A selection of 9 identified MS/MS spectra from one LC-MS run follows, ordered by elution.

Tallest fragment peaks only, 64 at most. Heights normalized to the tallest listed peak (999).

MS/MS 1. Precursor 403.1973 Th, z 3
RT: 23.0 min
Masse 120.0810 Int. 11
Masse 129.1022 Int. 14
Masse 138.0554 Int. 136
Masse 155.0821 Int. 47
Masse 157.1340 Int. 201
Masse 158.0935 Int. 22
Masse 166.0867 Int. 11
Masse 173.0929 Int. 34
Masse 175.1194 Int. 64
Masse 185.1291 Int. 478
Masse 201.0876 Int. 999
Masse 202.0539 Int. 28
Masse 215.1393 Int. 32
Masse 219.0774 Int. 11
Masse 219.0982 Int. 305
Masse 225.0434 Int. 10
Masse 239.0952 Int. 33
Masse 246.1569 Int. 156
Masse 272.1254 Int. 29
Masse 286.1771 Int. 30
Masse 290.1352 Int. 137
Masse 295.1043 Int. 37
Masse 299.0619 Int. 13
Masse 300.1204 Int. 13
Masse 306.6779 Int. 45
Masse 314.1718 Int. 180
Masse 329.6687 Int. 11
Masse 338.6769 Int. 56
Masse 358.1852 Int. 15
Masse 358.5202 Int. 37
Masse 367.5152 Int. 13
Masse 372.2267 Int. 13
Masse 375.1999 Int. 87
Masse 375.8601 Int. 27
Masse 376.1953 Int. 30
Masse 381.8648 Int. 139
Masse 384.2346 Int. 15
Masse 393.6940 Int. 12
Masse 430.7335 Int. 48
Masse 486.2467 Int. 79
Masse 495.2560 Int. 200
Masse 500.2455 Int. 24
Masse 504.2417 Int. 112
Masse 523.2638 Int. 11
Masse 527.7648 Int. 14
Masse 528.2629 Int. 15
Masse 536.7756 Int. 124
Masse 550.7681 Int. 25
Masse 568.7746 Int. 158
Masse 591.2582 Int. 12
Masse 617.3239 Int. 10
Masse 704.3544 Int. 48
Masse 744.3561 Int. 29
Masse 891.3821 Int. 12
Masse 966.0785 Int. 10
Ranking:
1. AM(ox)ERSLEEAR: near certain
Modified residues: oxidation on M2
Matched intensity: 30%
Explained peaks:
  175.1194 y1
  246.1569 y2
  375.1999 y3
  504.2417 y4
  617.3239 y5
  704.3544 y6
  430.7335 y7²⁺
  495.2560 y8²⁺
  568.7746 y9²⁺
  219.0774 b2
  591.2582 b5
  158.0935 y1-NH3
  486.2467 y8-H2O²⁺
  536.7756 y9-CH4SO²⁺
  155.0821 b2-CH4SO
  381.8648 parent-CH4SO³⁺

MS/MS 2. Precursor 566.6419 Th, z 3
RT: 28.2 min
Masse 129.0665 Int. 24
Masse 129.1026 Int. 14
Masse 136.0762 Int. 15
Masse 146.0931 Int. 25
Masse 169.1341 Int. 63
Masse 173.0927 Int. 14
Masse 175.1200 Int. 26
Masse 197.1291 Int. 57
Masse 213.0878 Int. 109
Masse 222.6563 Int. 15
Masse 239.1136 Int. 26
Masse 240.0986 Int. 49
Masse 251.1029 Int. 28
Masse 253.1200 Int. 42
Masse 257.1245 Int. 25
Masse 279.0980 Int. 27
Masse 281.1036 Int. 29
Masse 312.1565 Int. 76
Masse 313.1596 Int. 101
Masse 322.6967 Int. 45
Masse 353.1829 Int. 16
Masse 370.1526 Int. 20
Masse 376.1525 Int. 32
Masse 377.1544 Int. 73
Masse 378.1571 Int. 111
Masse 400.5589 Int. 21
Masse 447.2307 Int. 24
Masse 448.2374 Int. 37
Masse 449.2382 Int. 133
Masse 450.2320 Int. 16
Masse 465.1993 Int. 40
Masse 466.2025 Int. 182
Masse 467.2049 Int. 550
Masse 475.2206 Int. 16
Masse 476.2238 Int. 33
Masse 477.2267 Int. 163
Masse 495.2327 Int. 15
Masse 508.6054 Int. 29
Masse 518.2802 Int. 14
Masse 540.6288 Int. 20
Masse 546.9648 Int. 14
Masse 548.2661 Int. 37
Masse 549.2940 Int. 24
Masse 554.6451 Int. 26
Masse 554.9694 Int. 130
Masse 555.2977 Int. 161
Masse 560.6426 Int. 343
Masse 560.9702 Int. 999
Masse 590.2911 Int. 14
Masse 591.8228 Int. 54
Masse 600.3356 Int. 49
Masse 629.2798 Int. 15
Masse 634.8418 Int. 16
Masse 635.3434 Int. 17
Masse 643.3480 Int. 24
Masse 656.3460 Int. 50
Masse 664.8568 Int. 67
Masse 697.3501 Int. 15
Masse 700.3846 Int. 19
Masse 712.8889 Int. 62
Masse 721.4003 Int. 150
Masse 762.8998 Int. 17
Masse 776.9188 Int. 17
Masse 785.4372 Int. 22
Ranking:
1. QQLEAQRAEAERLR: near certain
Modified residues: none
Matched intensity: 43%
Explained peaks:
  175.1200 y1
  222.6563 y3²⁺
  322.6967 y5²⁺
  600.3356 y10²⁺
  664.8568 y11²⁺
  721.4003 y12²⁺
  257.1245 b2
  591.8228 y10-NH3²⁺
  656.3460 y11-NH3²⁺
  712.8889 y12-NH3²⁺
  776.9188 y13-NH3²⁺
  239.1136 b2-H2O
  240.0986 b2-NH3
  353.1829 b3-NH3
  697.3501 b12-NH3²⁺
  560.6426 parent-H2O³⁺
  560.9702 parent-NH3³⁺

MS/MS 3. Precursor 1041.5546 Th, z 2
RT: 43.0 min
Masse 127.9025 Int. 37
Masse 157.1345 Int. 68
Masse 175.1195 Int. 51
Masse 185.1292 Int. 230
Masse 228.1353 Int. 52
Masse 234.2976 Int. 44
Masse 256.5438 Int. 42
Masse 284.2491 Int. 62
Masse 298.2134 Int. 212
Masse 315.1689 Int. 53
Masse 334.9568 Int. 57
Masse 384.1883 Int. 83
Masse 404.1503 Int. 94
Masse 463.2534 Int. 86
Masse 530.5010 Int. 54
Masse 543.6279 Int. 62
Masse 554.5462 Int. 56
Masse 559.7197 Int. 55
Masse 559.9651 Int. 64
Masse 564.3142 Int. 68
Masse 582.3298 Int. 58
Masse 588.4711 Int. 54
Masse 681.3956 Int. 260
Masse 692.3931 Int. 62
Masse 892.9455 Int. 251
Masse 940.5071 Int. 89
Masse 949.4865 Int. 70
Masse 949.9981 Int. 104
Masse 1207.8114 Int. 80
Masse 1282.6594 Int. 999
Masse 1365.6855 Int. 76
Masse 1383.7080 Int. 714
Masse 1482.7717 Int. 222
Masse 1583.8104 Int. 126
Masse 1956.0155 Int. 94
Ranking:
1. AIINSTVTPNMTFTKTSQK: near certain
Modified residues: none
Matched intensity: 76%
Explained peaks:
  463.2534 y4
  692.3931 y6
  940.5071 y8
  1282.6594 y11
  1383.7080 y12
  1482.7717 y13
  1583.8104 y14
  892.9455 y16²⁺
  949.4865 y17²⁺
  185.1292 b2
  298.2134 b3
  1365.6855 y12-H2O
  582.3298 b6-H2O
  681.3956 b7-H2O
  157.1345 a2
  228.1353 int(IN)
  315.1689 int(INS)

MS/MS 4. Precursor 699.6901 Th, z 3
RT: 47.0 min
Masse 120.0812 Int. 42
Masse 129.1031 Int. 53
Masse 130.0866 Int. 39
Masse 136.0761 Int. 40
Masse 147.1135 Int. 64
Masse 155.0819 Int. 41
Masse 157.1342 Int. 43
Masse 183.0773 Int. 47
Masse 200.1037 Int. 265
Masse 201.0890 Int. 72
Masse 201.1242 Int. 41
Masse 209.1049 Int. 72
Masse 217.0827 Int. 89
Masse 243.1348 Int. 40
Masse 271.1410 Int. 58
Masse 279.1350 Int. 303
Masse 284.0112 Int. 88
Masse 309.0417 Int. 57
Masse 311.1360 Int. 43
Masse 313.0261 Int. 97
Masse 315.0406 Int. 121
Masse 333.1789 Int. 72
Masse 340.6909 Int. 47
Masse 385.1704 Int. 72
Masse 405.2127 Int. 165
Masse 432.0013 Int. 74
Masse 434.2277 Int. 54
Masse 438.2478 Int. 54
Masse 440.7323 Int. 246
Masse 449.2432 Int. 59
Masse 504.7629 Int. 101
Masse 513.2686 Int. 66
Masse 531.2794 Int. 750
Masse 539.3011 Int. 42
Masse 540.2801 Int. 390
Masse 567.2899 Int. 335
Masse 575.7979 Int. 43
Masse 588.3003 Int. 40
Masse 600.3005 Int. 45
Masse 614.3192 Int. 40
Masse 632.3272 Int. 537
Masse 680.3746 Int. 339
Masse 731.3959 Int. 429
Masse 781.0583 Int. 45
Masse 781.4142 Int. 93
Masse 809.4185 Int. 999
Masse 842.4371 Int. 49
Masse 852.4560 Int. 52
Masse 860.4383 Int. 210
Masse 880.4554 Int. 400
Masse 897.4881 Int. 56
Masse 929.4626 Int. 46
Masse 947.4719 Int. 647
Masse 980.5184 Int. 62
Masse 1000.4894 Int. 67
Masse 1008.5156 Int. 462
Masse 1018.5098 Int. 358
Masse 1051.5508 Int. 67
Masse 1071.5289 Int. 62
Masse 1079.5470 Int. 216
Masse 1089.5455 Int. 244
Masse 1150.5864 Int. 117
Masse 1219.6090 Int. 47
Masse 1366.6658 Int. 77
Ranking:
1. (pyro)-QRVAELEAQAASEVTPTGEK: near certain
Modified residues: cyclisation to pyroglutamate on the N-terminus
Matched intensity: 87%
Explained peaks:
  147.1135 y1
  333.1789 y3
  434.2277 y4
  531.2794 y5
  632.3272 y6
  731.3959 y7
  860.4383 y8
  947.4719 y9
  1018.5098 y10
  1089.5455 y11
  438.2478 b4
  567.2899 b5
  680.3746 b6
  340.6909 b6²⁺
  809.4185 b7
  405.2127 b7²⁺
  880.4554 b8
  440.7323 b8²⁺
  1008.5156 b9
  504.7629 b9²⁺
  1079.5470 b10
  540.2801 b10²⁺
  1150.5864 b11
  575.7979 b11²⁺
  1366.6658 b13
  129.1031 y1-H2O
  130.0866 y1-NH3
  209.1049 y4-NH3²⁺
  513.2686 y5-H2O
  614.3192 y6-H2O
  929.4626 y9-H2O
  1000.4894 y10-H2O
  1071.5289 y11-H2O
  600.3005 y12-H2O²⁺
  1219.6090 b12-H2O
  852.4560 a8
  980.5184 a9
  1051.5508 a10
  183.0773 int(AE-H2O)
  200.1037 int(AQ)
  201.0890 int(AE)
  201.1242 int(VT)
  217.0827 int(SE)
  243.1348 int(EL)
  271.1410 int(AQA)
  385.1704 int(PTGE)

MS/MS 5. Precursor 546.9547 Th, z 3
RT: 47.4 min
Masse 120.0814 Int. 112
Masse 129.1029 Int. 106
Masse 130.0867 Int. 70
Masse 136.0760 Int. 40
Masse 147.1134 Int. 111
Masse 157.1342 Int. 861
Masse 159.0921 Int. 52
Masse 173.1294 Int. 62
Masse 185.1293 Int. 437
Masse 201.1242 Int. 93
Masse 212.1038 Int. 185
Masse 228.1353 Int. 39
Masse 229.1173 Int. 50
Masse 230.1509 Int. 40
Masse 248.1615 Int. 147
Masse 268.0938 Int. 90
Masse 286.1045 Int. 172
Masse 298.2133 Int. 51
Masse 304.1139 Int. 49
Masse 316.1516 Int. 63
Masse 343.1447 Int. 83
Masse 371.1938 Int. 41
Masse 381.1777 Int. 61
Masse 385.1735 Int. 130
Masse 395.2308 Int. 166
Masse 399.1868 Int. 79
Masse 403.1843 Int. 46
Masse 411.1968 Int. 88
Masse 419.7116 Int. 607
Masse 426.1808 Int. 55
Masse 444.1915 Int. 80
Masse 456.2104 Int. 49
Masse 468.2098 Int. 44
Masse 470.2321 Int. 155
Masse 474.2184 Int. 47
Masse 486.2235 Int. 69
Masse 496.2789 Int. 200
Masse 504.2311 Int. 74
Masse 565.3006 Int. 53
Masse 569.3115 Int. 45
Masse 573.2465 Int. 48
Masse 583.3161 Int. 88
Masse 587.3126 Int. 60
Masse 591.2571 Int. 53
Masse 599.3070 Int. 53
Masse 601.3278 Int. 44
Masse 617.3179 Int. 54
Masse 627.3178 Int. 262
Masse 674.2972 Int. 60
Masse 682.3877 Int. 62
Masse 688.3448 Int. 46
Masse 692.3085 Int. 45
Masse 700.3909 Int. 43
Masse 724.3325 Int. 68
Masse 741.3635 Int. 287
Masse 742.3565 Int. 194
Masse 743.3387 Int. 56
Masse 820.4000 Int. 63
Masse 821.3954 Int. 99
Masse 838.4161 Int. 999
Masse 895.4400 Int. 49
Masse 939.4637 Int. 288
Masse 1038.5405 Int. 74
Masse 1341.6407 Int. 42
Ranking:
1. AIIN(deam)STVTPNMTFTK: near certain
Modified residues: deamidation on N4
Matched intensity: 79%
Explained peaks:
  147.1134 y1
  248.1615 y2
  395.2308 y3
  496.2789 y4
  627.3178 y5
  741.3635 y6
  838.4161 y7
  419.7116 y7²⁺
  939.4637 y8
  470.2321 y8²⁺
  1038.5405 y9
  1341.6407 y12
  185.1293 b2
  298.2133 b3
  601.3278 b6
  700.3909 b7
  129.1029 y1-H2O
  130.0867 y1-NH3
  230.1509 y2-H2O
  724.3325 y6-NH3
  820.4000 y7-H2O
  821.3954 y7-NH3
  411.1968 y7-NH3²⁺
  583.3161 b6-H2O
  157.1342 a2
  173.1294 int(TV-CO)
  201.1242 int(TV)
  212.1038 int(PN)
  229.1173 int(IN(deam))
  286.1045 int(N(deam)ST-H2O)
  304.1139 int(N(deam)ST)
  316.1516 int(IN(deam)S)
  343.1447 int(PNM)
  403.1843 int(N(deam)STV)
  444.1915 int(TPNM)
  692.3085 int(PNMTFT)
  120.0814 immonium F

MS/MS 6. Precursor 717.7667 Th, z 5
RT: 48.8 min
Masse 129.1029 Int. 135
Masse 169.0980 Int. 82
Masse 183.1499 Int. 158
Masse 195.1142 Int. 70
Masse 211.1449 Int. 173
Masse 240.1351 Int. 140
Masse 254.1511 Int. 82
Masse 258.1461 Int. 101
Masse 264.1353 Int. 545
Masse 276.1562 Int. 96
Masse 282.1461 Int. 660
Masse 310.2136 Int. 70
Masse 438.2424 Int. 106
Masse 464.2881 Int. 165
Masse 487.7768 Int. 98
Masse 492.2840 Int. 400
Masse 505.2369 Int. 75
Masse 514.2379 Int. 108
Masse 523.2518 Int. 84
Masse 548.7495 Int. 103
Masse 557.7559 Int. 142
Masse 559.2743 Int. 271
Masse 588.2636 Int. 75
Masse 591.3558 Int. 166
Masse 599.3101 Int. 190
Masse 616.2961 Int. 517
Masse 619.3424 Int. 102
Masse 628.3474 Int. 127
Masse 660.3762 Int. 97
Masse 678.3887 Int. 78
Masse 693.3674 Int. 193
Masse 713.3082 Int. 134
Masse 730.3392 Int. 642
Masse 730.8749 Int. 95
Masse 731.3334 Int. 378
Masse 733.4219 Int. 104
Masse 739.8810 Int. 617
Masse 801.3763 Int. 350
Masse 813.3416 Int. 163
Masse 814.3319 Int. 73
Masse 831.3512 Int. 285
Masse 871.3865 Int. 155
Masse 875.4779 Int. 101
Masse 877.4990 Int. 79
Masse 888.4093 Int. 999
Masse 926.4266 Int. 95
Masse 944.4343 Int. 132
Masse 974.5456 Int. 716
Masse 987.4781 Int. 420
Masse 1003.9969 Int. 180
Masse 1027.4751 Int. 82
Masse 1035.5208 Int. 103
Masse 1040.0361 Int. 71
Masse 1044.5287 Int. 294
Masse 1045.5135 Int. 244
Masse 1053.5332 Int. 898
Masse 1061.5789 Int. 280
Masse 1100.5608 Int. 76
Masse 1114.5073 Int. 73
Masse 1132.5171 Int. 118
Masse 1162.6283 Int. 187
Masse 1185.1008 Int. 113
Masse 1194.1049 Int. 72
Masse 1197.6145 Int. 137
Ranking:
1. EKSQDGGELTSPALGLASHQVPPSPLVSANGPGEEK as its M+1 isotope: very likely
Modified residues: none
Matched intensity: 74%
Explained peaks:
  276.1562 y2
  559.2743 y5
  616.2961 y6
  730.3392 y7
  801.3763 y8
  888.4093 y9
  987.4781 y10
  1100.5608 y11
  1197.6145 y12
  599.3101 y12²⁺
  739.8810 y15²⁺
  258.1461 b2
  588.2636 b5
  831.3512 b8
  944.4343 b9
  1132.5171 b11
  1003.9969 b20²⁺
  1053.5332 b21²⁺
  1194.1049 b24²⁺
  129.1029 y1-H2O
  713.3082 y7-NH3
  871.3865 y9-NH3
  730.8749 y15-H2O²⁺
  240.1351 b2-H2O
  813.3416 b8-H2O
  814.3319 b8-NH3
  926.4266 b9-H2O
  1027.4751 b10-H2O
  514.2379 b10-H2O²⁺
  1114.5073 b11-H2O
  557.7559 b11-H2O²⁺
  1044.5287 b21-H2O²⁺
  1185.1008 b24-H2O²⁺
  169.0980 int(PA)
  183.1499 int(PL-CO)
  195.1142 int(PP)
  211.1449 int(PL)
  264.1353 int(PPS-H2O)
  282.1461 int(PPS)
  310.2136 int(PLV)
  492.2840 int(PPSPL)
  591.3558 int(PPSPLV)

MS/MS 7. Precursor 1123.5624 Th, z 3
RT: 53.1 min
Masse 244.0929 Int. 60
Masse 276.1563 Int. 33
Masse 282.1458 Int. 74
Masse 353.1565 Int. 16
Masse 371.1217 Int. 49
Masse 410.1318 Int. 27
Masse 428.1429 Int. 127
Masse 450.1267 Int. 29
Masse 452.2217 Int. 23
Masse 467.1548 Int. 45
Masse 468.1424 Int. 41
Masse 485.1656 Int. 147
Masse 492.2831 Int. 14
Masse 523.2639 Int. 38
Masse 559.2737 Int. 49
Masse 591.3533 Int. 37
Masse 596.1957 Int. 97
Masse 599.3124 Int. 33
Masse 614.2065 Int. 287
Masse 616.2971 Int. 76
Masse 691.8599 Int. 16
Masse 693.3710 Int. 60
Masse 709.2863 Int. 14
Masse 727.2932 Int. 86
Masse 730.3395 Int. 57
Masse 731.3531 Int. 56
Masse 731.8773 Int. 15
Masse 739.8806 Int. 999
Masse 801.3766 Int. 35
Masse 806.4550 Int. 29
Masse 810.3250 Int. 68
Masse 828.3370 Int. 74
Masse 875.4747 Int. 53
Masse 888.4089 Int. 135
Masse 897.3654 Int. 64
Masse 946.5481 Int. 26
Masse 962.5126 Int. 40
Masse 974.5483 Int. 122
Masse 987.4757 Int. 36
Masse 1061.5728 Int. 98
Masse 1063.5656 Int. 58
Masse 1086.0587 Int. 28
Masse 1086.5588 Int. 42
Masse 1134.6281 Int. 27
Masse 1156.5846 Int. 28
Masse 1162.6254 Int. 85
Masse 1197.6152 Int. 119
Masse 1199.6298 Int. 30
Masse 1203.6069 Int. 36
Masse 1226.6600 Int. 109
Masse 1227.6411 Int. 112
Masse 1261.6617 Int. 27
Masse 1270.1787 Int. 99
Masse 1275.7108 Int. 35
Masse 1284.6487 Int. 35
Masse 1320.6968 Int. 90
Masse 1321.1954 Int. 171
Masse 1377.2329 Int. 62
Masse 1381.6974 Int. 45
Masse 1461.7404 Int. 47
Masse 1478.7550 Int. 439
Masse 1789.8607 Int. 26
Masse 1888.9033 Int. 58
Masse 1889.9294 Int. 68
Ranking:
1. (ac)-SQDGGELTSPALGLASHQVPPSPLVSANGPGEEK: very likely
Modified residues: acetylation on the N-terminus
Matched intensity: 55%
Explained peaks:
  276.1563 y2
  559.2737 y5
  616.2971 y6
  730.3395 y7
  801.3766 y8
  888.4089 y9
  987.4757 y10
  1197.6152 y12
  599.3124 y12²⁺
  1284.6487 y13
  1381.6974 y14
  1478.7550 y15
  739.8806 y15²⁺
  1086.0587 y22²⁺
  1226.6600 y25²⁺
  1320.6968 y27²⁺
  1377.2329 y28²⁺
  1461.7404 y15-NH3
  1261.6617 y26-NH3²⁺
  244.0929 int(QD)
  282.1458 int(PPS)
  353.1565 int(SHQ)
  492.2831 int(PPSPL)
  591.3533 int(PPSPLV)
  1086.5588 y22²⁺ isotope
  1321.1954 y27²⁺ isotope

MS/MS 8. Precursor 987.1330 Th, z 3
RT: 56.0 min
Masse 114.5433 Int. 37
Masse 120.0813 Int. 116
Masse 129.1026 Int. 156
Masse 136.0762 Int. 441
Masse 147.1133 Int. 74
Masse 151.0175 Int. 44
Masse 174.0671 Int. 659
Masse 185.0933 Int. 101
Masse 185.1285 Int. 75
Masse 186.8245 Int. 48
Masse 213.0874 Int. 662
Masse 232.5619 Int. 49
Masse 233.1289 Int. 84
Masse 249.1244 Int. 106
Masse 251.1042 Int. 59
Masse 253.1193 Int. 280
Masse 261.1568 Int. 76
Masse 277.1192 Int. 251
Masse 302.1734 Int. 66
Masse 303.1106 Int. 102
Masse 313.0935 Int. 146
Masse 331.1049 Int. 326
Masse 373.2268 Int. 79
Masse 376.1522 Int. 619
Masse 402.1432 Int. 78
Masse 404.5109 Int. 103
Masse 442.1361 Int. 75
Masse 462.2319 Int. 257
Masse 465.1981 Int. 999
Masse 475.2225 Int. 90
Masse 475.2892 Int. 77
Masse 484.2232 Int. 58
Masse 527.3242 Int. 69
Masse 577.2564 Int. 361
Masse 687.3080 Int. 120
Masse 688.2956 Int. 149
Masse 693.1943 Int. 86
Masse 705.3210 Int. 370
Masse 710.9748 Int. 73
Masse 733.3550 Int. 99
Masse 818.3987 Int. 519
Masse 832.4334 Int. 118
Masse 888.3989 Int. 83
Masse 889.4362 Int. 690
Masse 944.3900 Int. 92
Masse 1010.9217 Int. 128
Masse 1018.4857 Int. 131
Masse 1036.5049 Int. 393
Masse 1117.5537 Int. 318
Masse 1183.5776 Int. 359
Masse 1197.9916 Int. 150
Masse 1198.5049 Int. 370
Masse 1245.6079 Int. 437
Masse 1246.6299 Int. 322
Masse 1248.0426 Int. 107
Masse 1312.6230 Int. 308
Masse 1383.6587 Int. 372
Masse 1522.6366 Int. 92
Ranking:
1. KMLSEGSVGEVQW(ox)EAEFFALQDSNNK: near certain
Modified residues: oxidation on W13
Matched intensity: 47%
Explained peaks:
  147.1133 y1
  261.1568 y2
  462.2319 y4
  577.2564 y5
  705.3210 y6
  818.3987 y7
  1036.5049 y9
  1183.5776 y10
  1312.6230 y11
  1383.6587 y12
  373.2268 b3
  733.3550 b7
  832.4334 b8
  889.4362 b9
  1018.4857 b10
  1117.5537 b11
  1245.6079 b12
  129.1026 y1-H2O
  687.3080 y6-H2O
  688.2956 y6-NH3
  185.1285 int(AL)
  249.1244 int(EF-CO)
  277.1192 int(EF)
  120.0813 immonium F

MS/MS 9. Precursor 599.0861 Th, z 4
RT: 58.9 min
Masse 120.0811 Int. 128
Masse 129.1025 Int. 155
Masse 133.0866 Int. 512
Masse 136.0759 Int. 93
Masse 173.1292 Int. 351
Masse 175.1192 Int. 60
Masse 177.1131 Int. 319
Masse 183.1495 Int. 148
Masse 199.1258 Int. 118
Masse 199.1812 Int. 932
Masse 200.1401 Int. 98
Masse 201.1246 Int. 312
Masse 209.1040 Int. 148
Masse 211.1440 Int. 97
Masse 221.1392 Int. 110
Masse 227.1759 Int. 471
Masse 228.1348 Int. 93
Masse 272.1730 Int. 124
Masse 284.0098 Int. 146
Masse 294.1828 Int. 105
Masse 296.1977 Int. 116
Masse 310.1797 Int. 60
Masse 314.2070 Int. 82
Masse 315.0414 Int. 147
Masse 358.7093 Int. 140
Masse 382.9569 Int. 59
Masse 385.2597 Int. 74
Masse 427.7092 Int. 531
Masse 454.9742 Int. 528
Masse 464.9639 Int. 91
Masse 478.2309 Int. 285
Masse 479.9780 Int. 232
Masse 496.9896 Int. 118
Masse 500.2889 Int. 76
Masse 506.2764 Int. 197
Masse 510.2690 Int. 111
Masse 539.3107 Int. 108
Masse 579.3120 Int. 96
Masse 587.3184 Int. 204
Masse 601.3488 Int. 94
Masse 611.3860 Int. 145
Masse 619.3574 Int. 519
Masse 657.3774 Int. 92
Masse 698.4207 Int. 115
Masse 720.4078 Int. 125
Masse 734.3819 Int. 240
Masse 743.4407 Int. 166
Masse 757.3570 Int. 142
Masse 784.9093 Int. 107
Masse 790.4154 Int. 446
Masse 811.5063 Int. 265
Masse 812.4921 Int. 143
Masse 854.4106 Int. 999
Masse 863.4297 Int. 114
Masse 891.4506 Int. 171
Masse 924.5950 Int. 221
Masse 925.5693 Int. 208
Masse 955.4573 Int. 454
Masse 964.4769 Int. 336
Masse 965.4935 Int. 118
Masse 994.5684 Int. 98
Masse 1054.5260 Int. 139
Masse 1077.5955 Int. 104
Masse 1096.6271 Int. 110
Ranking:
1. IISIGGAKAIINSTVTPNM(ox)TFTK: very likely
Modified residues: oxidation on M19
Matched intensity: 41%
Explained peaks:
  757.3570 y6
  854.4106 y7
  427.7092 y7²⁺
  955.4573 y8
  478.2309 y8²⁺
  1054.5260 y9
  227.1759 b2
  314.2070 b3
  811.5063 b9
  924.5950 b10
  129.1025 y1-H2O
  579.3120 y5-CH4SO
  790.4154 y7-CH4SO
  296.1977 b3-H2O
  199.1812 a2
  228.1348 int(IGG)
  120.0811 immonium F

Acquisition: The sample was prepared from Homo sapiens. Proteins were subjected to digestion with trypsin. Note that fragmentation was by HCD.